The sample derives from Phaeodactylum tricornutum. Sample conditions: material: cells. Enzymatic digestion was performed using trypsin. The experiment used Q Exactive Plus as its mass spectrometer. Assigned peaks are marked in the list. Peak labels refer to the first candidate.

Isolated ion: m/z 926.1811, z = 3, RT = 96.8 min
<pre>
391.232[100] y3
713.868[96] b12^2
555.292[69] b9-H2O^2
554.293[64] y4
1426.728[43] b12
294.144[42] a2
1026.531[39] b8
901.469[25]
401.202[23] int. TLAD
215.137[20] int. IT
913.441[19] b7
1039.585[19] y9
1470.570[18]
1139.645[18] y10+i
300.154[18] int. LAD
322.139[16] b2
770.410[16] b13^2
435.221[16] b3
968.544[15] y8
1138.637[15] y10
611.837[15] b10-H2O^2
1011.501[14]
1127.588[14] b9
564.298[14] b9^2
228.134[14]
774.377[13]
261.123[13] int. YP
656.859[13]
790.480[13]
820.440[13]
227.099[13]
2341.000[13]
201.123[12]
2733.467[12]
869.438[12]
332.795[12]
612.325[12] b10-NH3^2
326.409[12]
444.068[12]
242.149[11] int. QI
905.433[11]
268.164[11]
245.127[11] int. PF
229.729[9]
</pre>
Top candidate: (cam)-TYLVNHQITLADIVVASTLLYPFK (65%)
Neutral mass: 2775.521 Da